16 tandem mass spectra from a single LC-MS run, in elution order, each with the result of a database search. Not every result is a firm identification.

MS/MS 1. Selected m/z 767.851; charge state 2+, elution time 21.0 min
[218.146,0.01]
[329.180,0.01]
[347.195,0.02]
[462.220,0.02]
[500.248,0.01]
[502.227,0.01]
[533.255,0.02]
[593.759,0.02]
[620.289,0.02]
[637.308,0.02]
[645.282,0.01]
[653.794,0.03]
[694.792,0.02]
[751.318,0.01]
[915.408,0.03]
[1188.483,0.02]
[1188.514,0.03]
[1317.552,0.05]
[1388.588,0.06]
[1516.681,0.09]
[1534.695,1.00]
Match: LDRDHFMSADEAK
Estimated probability: 99%
Labelled peaks:
218.15 y(2)
329.18 y(3)-H2O
347.20 y(3)
462.22 y(4)
500.25 b(4)
533.26 y(5)
620.29 y(6)
637.31 b(5)
645.28 y(11)-NH3^2
653.79 y(11)^2
694.79 b(12)^2
751.32 y(7)
915.41 b(7)
1188.51 b(10)
1317.55 b(11)
1388.59 b(12)
1534.70 precursor

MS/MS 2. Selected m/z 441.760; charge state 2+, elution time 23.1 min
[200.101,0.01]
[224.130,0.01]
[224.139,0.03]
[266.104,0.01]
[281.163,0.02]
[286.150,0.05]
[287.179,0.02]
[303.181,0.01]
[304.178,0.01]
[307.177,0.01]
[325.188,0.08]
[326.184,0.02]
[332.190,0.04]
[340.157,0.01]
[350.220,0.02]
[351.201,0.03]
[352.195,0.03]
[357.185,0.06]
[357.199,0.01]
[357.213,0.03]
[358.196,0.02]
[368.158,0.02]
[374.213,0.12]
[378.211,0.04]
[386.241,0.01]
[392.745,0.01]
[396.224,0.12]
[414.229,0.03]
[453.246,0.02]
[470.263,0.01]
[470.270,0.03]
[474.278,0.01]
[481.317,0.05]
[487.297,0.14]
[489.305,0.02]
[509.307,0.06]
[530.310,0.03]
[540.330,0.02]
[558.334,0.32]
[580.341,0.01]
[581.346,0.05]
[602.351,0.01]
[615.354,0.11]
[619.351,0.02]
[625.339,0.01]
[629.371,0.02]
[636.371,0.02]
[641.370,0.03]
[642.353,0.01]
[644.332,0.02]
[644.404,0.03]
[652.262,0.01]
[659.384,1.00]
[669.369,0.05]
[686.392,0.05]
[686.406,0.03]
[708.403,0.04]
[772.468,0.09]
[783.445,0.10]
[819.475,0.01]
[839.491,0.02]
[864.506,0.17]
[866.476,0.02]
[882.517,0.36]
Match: none found

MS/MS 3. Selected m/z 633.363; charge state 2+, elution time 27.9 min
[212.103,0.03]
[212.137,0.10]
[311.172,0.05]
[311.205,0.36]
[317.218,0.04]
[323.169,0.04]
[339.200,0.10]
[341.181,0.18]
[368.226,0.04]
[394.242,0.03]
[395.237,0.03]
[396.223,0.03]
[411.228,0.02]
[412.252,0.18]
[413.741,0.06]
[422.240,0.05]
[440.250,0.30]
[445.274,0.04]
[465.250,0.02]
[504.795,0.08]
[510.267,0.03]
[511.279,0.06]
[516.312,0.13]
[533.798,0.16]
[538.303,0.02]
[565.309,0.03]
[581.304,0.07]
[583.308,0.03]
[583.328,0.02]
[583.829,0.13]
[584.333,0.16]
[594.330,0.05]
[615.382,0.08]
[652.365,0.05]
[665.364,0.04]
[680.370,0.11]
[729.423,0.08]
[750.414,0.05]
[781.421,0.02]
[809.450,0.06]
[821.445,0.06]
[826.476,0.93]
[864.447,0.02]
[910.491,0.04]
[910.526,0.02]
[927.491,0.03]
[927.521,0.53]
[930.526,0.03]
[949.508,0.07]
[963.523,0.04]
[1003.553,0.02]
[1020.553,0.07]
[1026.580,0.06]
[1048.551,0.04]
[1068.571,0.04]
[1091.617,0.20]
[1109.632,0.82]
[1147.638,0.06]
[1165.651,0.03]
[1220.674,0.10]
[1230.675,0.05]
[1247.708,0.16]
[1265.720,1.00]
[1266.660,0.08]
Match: VGT(-18.01)VTPNVAQAVK
Estimated probability: 90%
Labelled peaks:
212.10 PN internal
212.14 a(3)
311.17 PNV internal
311.21 a(4)
317.22 y(3)
339.20 b(4)
341.18 GT(-18.01)VT internal
412.25 a(5)
413.74 y(8)^2
422.24 b(5)-H2O
440.25 b(5)
445.27 y(4)
504.80 y(10)-H2O^2
510.27 PNVAQ internal
516.31 y(5)
581.30 PNVAQA internal
583.83 y(12)^2
584.33 y(12)^2 isotope
615.38 y(6)
729.42 y(7)
750.41 b(8)
809.45 y(8)-NH3
821.45 b(9)
826.48 y(8)
910.49 y(9)-NH3
927.52 y(9)
949.51 b(10)
1020.55 b(11)
1026.58 y(10)
1091.62 y(11)-H2O
1109.63 y(11)
1265.72 precursor

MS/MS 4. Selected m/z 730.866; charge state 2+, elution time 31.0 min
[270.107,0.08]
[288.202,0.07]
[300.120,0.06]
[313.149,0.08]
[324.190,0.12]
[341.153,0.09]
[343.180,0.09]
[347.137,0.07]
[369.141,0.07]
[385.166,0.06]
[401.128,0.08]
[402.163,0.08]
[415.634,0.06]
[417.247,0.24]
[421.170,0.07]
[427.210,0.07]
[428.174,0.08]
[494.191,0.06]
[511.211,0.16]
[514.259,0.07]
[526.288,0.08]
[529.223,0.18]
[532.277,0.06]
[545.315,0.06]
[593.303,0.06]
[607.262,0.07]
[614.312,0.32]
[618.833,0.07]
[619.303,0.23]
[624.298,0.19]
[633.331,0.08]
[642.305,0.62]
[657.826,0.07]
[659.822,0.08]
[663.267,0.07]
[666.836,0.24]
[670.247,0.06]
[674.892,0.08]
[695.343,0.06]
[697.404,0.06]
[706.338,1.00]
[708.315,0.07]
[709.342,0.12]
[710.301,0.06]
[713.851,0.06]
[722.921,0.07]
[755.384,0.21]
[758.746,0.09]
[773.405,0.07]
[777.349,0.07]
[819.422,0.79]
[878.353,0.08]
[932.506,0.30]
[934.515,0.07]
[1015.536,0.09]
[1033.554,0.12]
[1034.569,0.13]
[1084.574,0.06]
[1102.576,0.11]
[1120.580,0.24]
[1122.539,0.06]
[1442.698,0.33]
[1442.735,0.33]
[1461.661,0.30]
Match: AGT(-18.01)ESTIISSDELR
Estimated probability: 60%
Lower-ranked matches: AGTE(-18.01)STIISSDELR, 25%
Positional isomers that this scan does not fully resolve.
Labelled peaks (first sequence):
270.11 GT(-18.01)E internal
288.20 y(2)
300.12 T(-18.01)ES internal
417.25 y(3)
428.17 b(5)
511.21 b(6)-H2O
514.26 y(4)-H2O
529.22 b(6)
532.28 y(4)
614.31 a(7)
619.30 y(5)
624.30 b(7)-H2O
642.31 b(7)
657.83 y(12)-H2O^2
666.84 y(12)^2
695.34 y(13)^2
706.34 y(6)
755.38 b(8)
819.42 y(7)
932.51 y(8)
1015.54 y(9)-H2O
1033.55 y(9)
1102.58 y(10)-H2O
1120.58 y(10)

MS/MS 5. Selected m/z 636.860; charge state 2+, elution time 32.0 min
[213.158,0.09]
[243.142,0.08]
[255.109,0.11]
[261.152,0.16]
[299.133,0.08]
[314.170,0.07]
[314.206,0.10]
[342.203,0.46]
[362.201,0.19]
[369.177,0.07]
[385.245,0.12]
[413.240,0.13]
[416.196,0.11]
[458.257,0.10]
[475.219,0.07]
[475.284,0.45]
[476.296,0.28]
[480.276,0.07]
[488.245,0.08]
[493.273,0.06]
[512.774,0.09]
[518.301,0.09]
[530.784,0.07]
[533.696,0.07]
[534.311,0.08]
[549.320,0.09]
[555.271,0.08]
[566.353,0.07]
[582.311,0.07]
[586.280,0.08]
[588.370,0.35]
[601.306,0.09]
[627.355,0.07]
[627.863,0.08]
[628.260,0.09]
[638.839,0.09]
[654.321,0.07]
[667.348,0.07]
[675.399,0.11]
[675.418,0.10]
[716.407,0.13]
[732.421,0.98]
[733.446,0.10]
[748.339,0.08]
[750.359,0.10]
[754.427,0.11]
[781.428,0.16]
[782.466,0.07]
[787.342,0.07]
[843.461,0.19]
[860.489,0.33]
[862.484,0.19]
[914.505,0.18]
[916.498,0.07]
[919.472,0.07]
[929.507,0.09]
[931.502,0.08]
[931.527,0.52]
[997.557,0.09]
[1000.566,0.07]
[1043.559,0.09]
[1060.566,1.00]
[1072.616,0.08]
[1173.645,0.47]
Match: VLEAQGSILTNK
Estimated probability: 99%
Labelled peaks:
213.16 b(2)
243.14 y(2)-H2O
261.15 y(2)
314.17 LEA internal
314.21 a(3)
342.20 b(3)
362.20 y(3)
385.25 a(4)
413.24 b(4)
458.26 y(4)-NH3
475.28 y(4)
530.78 y(10)^2
588.37 y(5)
627.86 precursor-H2O^2
667.35 b(7)-H2O
675.40 y(6)
732.42 y(7)
843.46 y(8)-NH3
860.49 y(8)
914.51 y(9)-NH3
931.53 y(9)
1060.57 y(10)
1173.65 y(11)

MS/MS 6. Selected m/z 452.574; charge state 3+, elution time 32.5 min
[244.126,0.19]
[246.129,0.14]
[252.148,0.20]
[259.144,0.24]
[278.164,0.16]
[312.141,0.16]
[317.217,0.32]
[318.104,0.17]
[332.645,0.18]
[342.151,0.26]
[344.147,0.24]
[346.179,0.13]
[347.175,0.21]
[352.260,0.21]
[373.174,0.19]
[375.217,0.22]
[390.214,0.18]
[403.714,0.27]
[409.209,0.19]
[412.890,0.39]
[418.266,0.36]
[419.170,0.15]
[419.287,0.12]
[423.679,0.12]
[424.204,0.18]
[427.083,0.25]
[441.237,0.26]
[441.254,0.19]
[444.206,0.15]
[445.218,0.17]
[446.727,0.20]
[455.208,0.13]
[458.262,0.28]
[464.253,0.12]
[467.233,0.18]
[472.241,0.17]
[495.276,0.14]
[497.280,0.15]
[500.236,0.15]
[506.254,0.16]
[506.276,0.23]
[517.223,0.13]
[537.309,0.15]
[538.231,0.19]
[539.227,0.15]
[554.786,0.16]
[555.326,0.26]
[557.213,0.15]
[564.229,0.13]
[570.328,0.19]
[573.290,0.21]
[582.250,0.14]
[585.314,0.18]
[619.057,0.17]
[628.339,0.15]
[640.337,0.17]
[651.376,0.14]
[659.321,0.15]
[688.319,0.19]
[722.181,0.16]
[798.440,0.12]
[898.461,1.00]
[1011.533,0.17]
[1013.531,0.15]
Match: TDKIDDLHTLGK
Estimated probability: 99%
Labelled peaks:
278.16 y(5)^2
317.22 y(3)
344.15 IDD internal
418.27 y(4)
441.24 b(4)-NH3
458.26 b(4)
472.24 DKID internal
497.28 y(9)-H2O^2
506.28 y(9)^2
537.31 y(5)-H2O
555.33 y(5)
570.33 y(10)^2
573.29 b(5)
651.38 y(6)-NH3
688.32 b(6)
898.46 y(8)
1011.53 y(9)

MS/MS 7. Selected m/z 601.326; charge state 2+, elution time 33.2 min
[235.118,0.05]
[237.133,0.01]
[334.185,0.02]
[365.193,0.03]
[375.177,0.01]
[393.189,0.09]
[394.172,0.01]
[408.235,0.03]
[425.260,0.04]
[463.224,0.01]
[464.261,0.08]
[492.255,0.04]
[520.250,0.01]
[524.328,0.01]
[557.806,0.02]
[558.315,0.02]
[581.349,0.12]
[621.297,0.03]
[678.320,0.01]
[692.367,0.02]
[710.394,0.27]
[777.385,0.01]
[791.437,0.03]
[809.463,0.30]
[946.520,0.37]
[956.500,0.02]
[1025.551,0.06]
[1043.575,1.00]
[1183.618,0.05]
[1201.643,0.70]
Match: SAPHVEGVHLR
Estimated probability: 99%
Labelled peaks:
235.12 PH internal
237.13 HV internal
334.19 PHV internal
365.19 a(4)
375.18 b(4)-H2O
393.19 b(4)
408.24 y(3)-NH3
425.26 y(3)
464.26 a(5)
492.26 b(5)
520.25 PHVEG internal
524.33 y(4)
557.81 y(10)^2
581.35 y(5)
621.30 b(6)
678.32 b(7)
710.39 y(6)
777.39 b(8)
809.46 y(7)
946.52 y(8)
1025.55 y(9)-H2O
1043.58 y(9)
1201.64 precursor

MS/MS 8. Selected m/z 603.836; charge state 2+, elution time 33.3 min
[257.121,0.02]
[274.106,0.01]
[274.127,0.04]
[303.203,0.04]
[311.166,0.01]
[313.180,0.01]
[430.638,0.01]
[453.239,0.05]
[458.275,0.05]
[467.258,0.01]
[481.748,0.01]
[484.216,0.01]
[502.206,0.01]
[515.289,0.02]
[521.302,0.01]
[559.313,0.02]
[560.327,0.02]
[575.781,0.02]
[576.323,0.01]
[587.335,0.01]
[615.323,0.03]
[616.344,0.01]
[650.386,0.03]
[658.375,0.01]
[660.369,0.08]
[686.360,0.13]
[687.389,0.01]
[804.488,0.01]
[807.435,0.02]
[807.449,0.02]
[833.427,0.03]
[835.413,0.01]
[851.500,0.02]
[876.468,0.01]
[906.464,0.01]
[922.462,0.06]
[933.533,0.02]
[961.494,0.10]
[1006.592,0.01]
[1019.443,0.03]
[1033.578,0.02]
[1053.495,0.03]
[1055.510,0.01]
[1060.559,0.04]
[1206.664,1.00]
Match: HPGE(-18.01)VLAFAGVK
Estimated probability: 45%
Labelled peaks:
274.13 b(3)-H2O
303.20 y(3)
458.28 y(9)^2
521.30 y(5)
615.32 b(6)
686.36 b(7)
804.49 y(8)
833.43 b(8)
961.49 b(10)
1060.56 b(11)
1206.66 precursor

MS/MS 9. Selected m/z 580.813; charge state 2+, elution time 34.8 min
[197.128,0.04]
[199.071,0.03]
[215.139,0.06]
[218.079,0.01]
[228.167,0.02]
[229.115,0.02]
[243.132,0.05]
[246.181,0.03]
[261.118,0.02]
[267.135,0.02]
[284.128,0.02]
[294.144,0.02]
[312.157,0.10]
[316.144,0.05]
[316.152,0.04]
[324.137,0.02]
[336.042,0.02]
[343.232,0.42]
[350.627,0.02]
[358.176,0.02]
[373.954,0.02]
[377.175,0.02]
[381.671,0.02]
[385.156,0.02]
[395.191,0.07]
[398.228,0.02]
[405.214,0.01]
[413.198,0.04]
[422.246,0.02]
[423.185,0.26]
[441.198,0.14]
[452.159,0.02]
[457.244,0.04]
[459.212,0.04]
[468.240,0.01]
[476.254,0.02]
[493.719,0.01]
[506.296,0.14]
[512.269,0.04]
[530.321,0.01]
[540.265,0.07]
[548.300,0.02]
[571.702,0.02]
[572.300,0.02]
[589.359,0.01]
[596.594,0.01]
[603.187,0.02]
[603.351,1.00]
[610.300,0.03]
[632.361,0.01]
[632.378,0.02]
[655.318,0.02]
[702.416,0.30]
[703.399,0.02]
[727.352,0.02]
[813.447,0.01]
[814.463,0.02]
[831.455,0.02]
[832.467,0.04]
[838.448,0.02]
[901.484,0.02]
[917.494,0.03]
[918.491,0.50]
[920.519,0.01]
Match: ELSEVPYPVK
Estimated probability: 99%
Labelled peaks:
197.13 VP internal
215.14 a(2)
243.13 b(2)
246.18 y(2)
312.16 b(3)-H2O
343.23 y(3)
358.18 PYP internal
441.20 b(4)-H2O
457.24 VPYP internal
459.21 b(4)
506.30 y(4)
540.27 b(5)-H2O
572.30 precursor-NH3^2
603.35 y(5)
655.32 b(6)
702.42 y(6)
813.45 y(7)-H2O
831.46 y(7)
918.49 y(8)

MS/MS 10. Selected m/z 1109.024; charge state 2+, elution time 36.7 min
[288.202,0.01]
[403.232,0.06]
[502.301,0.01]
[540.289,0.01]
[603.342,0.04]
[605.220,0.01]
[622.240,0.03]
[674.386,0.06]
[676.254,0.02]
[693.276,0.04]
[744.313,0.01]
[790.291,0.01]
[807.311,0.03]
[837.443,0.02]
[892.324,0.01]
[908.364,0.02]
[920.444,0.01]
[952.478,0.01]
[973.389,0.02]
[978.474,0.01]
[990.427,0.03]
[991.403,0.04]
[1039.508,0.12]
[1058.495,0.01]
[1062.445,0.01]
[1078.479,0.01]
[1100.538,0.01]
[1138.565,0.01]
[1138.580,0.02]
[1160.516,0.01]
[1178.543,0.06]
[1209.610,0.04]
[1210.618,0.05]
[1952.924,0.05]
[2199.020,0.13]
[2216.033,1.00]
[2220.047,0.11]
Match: TYNNEAN(+0.98)TVAVSDYATVDLR
Estimated probability: 75%
Lower-ranked matches: TYNN(+0.98)EANTVAVSDYATVDLR, 5%; TYN(+0.98)NEANTVAVSDYATVDLR, 5%
Positional isomers that this scan does not fully resolve.
Labelled peaks (first sequence):
288.20 y(2)
403.23 y(3)
502.30 y(4)
603.34 y(5)
605.22 b(5)-NH3
622.24 b(5)
674.39 y(6)
676.25 b(6)-NH3
693.28 b(6)
790.29 b(7)-H2O
837.44 y(7)
892.32 b(8)-NH3
952.48 y(8)
990.43 b(9)-H2O
991.40 b(9)-NH3
1039.51 y(9)
1058.50 y(19)^2
1062.45 b(10)-NH3
1138.58 y(10)
1160.52 b(11)-H2O
1178.54 b(11)
1209.61 y(11)
1210.62 y(11) isotope
1952.92 y(18)

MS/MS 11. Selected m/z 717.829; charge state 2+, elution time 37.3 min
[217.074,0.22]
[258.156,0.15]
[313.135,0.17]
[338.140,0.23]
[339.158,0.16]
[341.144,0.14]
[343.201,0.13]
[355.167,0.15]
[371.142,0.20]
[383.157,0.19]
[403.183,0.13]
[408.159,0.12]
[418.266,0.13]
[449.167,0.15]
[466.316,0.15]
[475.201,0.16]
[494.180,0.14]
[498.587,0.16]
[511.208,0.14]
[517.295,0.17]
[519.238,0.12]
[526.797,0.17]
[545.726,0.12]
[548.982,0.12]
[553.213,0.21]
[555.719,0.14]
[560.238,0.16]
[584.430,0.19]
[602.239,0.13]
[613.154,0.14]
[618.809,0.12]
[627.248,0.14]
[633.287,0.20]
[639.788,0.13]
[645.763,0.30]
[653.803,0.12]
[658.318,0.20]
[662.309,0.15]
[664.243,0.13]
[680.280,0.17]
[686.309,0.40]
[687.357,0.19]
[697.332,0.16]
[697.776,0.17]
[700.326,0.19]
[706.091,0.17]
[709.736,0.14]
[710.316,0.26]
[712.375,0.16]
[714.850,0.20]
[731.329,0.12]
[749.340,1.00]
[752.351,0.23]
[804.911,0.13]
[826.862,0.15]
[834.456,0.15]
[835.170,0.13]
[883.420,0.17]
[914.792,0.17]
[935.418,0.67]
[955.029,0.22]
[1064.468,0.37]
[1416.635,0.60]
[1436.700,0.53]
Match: VGDVEWSAEDATR
Estimated probability: 85%
Labelled peaks:
258.16 y(2)-H2O
639.79 y(11)^2
658.32 a(6)
662.31 y(6)
686.31 b(6)
731.33 y(7)-H2O
749.34 y(7)
935.42 y(8)
1064.47 y(9)

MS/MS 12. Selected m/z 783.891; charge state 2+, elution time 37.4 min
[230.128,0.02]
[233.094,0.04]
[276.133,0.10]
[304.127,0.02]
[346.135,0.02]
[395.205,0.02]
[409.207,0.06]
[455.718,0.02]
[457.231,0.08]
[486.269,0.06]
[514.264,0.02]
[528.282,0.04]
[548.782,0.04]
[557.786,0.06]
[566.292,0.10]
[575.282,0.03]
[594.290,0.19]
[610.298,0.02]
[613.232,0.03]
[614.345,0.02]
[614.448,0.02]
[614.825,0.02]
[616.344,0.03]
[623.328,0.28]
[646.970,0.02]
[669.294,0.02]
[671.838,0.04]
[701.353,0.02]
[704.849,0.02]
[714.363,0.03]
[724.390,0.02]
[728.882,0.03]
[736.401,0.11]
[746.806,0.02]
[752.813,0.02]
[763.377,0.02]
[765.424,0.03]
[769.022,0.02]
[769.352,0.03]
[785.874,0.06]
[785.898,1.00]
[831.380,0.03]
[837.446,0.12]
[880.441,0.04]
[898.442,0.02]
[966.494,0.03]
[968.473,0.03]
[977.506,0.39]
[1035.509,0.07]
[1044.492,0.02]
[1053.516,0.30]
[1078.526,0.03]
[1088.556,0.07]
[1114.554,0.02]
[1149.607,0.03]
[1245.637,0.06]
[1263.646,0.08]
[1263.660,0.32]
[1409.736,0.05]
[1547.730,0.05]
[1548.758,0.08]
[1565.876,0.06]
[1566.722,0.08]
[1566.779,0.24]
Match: AS(-18.01)YPISETLEVYGR
Estimated probability: 15%
Lower-ranked matches: ASYPIS(-18.01)ETLEVYGR, 10%
Positional isomers that this scan does not fully resolve.
Labelled peaks (first sequence):
276.13 a(3)
304.13 b(3)
395.21 y(3)
486.27 a(5)
514.26 b(5)
575.28 y(10)-NH3^2
623.33 y(11)-H2O^2
704.85 y(12)-H2O^2
736.40 y(6)
831.38 b(8)
837.45 y(7)
966.49 y(8)
1035.51 y(9)-H2O
1053.52 y(9)
1245.64 y(11)-H2O
1263.66 y(11)
1566.78 precursor

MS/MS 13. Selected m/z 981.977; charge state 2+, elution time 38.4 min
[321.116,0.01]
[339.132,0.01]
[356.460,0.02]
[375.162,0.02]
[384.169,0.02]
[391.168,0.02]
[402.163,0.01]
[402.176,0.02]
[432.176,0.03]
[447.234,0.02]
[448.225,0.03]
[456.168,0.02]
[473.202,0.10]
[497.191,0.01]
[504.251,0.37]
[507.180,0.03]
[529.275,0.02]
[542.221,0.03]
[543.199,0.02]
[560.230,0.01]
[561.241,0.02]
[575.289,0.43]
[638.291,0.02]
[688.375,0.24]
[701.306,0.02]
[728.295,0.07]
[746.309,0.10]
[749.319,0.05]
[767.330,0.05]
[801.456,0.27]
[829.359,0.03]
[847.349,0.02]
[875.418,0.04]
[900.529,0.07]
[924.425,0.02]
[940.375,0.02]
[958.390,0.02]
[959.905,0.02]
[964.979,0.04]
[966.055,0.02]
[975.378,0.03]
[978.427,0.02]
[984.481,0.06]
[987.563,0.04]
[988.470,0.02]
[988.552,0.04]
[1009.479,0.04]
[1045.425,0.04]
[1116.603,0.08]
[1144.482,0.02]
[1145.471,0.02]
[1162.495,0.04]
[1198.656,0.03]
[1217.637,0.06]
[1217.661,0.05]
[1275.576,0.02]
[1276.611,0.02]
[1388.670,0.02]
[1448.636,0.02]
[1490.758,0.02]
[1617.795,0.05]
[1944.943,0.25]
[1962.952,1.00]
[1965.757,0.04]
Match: ASADQSWTESVLLAGQSGR
Estimated probability: 99%
Labelled peaks:
384.17 QSW-H2O internal
402.16 SADQ internal
402.18 QSW internal
447.23 y(4)
456.17 b(5)-NH3
473.20 b(5)
504.25 y(5)
542.22 b(6)-H2O
543.20 b(6)-NH3
560.23 b(6)
575.29 y(6)
688.38 y(7)
728.30 b(7)-H2O
746.31 b(7)
801.46 y(8)
829.36 b(8)-H2O
847.35 b(8)
900.53 y(9)
958.39 b(9)-H2O
987.56 y(10)
1045.43 b(10)-H2O
1116.60 y(11)
1144.48 b(11)-H2O
1145.47 b(11)-NH3
1162.50 b(11)
1217.64 y(12)
1275.58 b(12)
1388.67 b(13)
1490.76 y(14)
1962.95 precursor

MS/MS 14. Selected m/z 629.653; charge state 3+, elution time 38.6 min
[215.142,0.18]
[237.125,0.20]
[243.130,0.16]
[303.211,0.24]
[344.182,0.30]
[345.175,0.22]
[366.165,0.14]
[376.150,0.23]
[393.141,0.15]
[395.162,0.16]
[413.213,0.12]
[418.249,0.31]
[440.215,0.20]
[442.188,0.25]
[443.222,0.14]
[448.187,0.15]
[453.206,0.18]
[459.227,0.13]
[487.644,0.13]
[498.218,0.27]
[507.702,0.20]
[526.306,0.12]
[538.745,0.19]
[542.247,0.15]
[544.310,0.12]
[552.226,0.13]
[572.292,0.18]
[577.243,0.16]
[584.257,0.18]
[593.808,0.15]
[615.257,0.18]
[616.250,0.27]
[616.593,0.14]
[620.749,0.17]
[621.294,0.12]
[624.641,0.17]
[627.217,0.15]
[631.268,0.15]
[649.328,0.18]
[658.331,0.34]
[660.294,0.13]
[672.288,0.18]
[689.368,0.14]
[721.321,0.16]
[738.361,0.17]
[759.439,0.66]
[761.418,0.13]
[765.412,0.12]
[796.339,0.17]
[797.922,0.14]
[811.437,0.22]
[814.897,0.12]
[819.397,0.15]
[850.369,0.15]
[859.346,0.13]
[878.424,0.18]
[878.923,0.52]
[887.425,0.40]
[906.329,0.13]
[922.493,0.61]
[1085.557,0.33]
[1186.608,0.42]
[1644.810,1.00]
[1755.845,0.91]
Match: LQ(+0.98)DTIETYYELVDKR
Estimated probability: 90%
Lower-ranked matches: LQDTIETYYELVDKR with an M+1 precursor, 5%
A deamidated peptide is hard to tell from a heavier isotope of the unmodified one.
Labelled peaks (first sequence):
215.14 a(2)
243.13 b(2)
303.21 y(2)
344.18 TIE internal
418.25 y(3)
442.19 b(4)-NH3
572.29 b(5)
593.81 y(9)^2
649.33 y(10)-H2O^2
658.33 y(10)^2
759.44 y(6)
878.42 y(14)-H2O^2
878.92 y(14)-NH3^2
887.43 y(14)^2
922.49 y(7)
1085.56 y(8)
1186.61 y(9)
1644.81 y(13)
1755.85 y(14)-H2O

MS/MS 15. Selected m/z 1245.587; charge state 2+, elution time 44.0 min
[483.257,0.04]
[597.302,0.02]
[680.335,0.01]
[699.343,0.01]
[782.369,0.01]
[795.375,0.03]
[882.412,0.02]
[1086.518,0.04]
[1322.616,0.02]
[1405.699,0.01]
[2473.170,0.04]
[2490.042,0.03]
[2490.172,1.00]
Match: TPANVNTTNATAFTGFSPFGFN(+0.98)GR
Estimated probability: 55%
Labelled peaks:
483.26 b(5)
597.30 b(6)
680.34 b(7)-H2O
782.37 b(8)-NH3
795.38 y(7)
882.41 y(8)
2490.17 precursor

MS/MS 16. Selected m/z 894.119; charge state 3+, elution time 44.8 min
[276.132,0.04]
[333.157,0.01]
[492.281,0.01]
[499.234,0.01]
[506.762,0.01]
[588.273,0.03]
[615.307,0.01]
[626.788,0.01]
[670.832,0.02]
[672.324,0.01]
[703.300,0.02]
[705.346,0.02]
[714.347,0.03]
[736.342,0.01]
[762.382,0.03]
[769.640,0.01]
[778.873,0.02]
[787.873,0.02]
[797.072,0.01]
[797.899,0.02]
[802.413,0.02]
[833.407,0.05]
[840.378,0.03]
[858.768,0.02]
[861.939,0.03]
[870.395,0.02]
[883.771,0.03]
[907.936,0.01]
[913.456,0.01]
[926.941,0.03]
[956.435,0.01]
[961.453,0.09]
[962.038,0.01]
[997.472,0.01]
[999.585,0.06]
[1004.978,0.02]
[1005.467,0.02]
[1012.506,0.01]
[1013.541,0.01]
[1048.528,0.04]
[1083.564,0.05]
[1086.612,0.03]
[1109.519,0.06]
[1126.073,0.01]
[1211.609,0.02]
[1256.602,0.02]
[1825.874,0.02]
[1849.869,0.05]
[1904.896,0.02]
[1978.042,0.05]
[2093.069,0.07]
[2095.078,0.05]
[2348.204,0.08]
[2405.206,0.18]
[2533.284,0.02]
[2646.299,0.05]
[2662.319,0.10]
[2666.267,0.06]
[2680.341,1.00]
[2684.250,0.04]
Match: FQGPSAN(+0.98)GMPELHNLSPSISVLLDR
Estimated probability: 90%
Labelled peaks:
276.13 b(2)
333.16 b(3)
499.23 b(5)-H2O
588.27 b(6)
703.30 b(7)
802.41 y(23)^3
999.59 y(9)
1086.61 y(10)
1126.07 y(21)^2
1978.04 y(18)
2093.07 y(19)
2348.20 y(22)
2405.21 y(23)
2533.28 y(24)
2680.34 precursor

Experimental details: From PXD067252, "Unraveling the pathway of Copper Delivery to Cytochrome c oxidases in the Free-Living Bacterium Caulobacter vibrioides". Sample species: Caulobacter vibrioides NA1000. Conditions of this sample: strain: NA1000; material: whole cells. Digestion enzyme: trypsin. Data were collected on timsTOF Pro.